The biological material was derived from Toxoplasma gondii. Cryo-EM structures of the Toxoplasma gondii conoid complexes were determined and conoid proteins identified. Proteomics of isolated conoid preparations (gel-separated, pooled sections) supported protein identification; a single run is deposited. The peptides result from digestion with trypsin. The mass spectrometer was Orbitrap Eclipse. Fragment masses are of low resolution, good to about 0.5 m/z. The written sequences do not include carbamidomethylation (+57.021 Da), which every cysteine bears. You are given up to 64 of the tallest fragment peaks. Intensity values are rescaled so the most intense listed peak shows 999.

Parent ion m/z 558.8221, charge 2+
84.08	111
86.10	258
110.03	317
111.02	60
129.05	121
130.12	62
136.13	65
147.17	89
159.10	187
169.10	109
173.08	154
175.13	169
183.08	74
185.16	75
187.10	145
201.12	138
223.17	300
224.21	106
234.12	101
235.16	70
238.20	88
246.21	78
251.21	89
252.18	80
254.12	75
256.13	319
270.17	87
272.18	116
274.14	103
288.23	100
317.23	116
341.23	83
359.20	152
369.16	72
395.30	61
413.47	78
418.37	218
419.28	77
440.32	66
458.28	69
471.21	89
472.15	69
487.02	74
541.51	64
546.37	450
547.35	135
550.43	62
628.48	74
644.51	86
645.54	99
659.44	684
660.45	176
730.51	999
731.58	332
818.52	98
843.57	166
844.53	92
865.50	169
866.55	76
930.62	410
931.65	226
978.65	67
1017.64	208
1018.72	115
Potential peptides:
- VSSLALQTAAR	confident
Error: -0.2 ppm | Explained intensity: 62% | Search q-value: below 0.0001 | Protein match: Transmembrane protein (TGME49_261430, S8F4F9) | Location: 726-736 | Protein's organism: Toxoplasma gondii | Observed mass: 1115.630 Da | Order not shown by the fragments: none
What each peak is:
175.13 y1
317.23 y3
418.37 y4
546.37 y5
659.44 y6
730.51 y7
843.57 y8
930.62 y9
1017.64 y10
187.10 b2
274.14 b3
458.28 b5
413.47 y8-H2O(2+)
169.10 b2-H2O
256.13 b3-H2O
369.16 b4-H2O
440.32 b5-H2O
159.10 a2
359.20 a4
86.10 Imm-L/I
419.28 y4 iso1
547.35 y5 iso1
660.45 y6 iso1
731.58 y7 iso1
844.53 y8 iso1
931.65 y9 iso1
1018.72 y10 iso1